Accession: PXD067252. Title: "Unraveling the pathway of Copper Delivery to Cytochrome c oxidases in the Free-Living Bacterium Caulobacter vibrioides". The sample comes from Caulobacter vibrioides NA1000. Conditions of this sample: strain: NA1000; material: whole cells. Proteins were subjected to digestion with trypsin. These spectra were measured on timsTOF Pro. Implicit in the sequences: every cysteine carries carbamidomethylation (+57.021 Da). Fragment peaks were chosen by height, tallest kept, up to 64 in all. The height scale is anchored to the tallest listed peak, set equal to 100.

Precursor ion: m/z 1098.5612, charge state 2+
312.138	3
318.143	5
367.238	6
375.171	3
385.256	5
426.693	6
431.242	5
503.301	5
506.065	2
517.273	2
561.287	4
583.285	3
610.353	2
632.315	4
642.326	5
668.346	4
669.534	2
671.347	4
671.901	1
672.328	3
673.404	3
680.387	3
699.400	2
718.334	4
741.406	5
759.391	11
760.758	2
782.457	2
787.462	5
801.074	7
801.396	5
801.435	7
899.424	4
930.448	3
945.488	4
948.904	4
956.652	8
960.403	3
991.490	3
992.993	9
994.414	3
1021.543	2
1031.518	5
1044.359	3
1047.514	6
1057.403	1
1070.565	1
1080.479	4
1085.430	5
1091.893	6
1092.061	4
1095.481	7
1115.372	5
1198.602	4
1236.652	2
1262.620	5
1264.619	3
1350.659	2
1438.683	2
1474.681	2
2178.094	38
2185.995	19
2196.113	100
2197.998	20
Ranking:
- TLAVM(ox)QVSGGSQSFNAVNTLR (confidence 0.90)
Mods: oxidation on M5 | Calculated mass: 2195.1005 Da | Precursor error: +3.4 ppm | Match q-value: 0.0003 | Taxon: Caulobacter vibrioides | Order not shown by the fragments: T1-L2, A3-S8, F14-N15, A16-V17, N18-R21
Assigned peaks: 367.24: b4-18, 503.30: y4, 642.33: b6-18, 673.40: y6, 741.41: b7-18, 991.49: y19^2+, 1021.54: y9, 1047.51: b11, 1236.65: y11, 1262.62: b13, 1350.66: y13, 2196.11: prec